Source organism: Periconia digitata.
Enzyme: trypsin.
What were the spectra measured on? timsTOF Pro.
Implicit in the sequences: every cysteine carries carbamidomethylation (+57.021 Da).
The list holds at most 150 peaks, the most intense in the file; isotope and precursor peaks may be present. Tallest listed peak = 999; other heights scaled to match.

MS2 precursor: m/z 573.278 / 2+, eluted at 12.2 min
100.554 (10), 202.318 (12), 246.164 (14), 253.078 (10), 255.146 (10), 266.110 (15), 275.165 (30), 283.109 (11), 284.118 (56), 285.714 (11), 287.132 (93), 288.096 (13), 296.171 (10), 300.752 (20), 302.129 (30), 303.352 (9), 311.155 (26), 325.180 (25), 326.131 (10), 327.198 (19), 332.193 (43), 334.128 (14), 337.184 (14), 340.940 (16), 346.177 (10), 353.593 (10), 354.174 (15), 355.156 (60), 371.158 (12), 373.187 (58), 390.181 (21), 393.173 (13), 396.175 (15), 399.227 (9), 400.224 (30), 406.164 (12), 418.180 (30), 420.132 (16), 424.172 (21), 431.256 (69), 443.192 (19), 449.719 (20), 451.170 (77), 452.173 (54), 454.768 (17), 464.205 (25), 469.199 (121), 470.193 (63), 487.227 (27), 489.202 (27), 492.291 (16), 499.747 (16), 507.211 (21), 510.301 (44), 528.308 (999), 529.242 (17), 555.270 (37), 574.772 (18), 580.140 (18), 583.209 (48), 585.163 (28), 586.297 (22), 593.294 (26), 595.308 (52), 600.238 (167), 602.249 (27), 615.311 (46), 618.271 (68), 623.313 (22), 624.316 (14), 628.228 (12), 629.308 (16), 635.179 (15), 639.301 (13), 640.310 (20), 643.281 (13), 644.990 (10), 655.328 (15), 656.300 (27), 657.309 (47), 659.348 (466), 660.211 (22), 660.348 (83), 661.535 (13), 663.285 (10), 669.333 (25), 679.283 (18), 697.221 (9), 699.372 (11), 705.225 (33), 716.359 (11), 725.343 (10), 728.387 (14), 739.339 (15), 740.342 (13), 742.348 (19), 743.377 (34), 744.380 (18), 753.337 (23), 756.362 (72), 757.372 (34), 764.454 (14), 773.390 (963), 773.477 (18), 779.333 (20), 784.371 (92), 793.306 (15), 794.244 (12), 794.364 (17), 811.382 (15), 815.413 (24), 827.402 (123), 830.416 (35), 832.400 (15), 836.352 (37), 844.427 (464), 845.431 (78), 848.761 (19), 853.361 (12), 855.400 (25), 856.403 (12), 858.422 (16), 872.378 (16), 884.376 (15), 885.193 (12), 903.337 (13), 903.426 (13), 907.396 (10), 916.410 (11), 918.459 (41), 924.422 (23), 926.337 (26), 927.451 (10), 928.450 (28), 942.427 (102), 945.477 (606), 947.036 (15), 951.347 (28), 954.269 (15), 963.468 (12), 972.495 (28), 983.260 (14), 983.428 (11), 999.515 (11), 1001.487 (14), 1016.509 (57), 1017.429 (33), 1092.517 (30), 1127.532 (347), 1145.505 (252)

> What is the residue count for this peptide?
Its length is 12 residues.

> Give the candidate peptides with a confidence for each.
EATANMPVGAGK [0.99]

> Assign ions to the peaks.
y3 = 275.165, b3-H2O = 284.118, internal TAN = 287.132, b3 = 302.129, y4 = 332.193, b4-H2O = 355.156, y5 = 431.256, b5-H2O = 469.199, y6 = 528.308, b6-H2O = 600.238, y7 = 659.348, y7 iso1 = 660.348, y8-NH3 = 756.362, y8-NH3 iso1 = 757.372, y8 = 773.390, y9-NH3 = 827.402, y9 = 844.427, y9 iso1 = 845.431, b10-H2O = 924.422, y10-NH3 = 928.450, b10 = 942.427, y10 = 945.477, y11 = 1016.509

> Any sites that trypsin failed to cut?
The peptide contains none.

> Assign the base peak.
mz=528.308; ion=y6; description=the last 6 residues (PVGAGK), charge 1+